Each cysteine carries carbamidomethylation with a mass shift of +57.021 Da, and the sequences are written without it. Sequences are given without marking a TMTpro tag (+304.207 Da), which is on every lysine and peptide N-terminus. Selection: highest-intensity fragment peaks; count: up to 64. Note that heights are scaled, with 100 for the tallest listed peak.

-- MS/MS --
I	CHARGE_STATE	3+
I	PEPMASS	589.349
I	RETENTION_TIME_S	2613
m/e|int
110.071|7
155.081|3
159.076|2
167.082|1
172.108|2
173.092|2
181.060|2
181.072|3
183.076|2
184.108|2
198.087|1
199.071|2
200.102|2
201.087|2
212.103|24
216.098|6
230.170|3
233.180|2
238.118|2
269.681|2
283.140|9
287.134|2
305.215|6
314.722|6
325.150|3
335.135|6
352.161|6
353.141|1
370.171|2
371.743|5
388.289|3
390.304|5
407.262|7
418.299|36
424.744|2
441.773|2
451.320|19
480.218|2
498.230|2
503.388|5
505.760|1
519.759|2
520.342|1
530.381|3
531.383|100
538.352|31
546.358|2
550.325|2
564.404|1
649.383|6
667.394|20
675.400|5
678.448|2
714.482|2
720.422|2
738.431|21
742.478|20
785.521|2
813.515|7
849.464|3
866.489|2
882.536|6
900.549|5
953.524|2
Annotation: y(1) (451.320); y(2) (538.352); y(2)^2+ (269.681); y(3) (667.394); y(4) (738.431); y(5) (866.489); y(6) (953.524); b(1) (418.299); b(2) (531.383); b(4) (742.478); b(5) (813.515); b(6) (900.549); y(2)-H2O (520.342); y(3)-H2O (649.383); y(4)-H2O (720.422); y(5)-NH3 (849.464); y(5)-H2O^2+ (424.744); b(6)-H2O (882.536); a(1) (390.304); a(2) (503.388); a(4) (714.482); a(5) (785.521); int. AS (159.076); int. QA-CO (172.108); int. AE-CO (173.092); int. AE-H2O (183.076); int. PN-CO (184.108); int. SQ-H2O (198.087); int. QA (200.102); int. AE (201.087); int. PN (212.103); int. SQ (216.098); int. PNA (283.140); int. ASQ (287.134); int. PNAS (370.171); int. PNASQ (498.230); tag ion (305.215)
Candidate sequences:
- LIPNASQAESK, almost certain
Modified residues: only the fixed ones | Formula: C65[13C]14H134N16[15N]4O24 | Calculated monoisotopic mass: 1765.0231 Da | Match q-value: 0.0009 | Source protein: 14-3-3 protein zeta/delta (YWHAZ, P63104) | Protein's organism: Homo sapiens | Peptide ends: one end was not made by the enzyme

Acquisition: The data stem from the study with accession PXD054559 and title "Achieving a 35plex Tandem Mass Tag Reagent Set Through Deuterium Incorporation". Taxon: Homo sapiens. Sample details: material: cells. enzyme=trypsin. Fragmentation = HCD.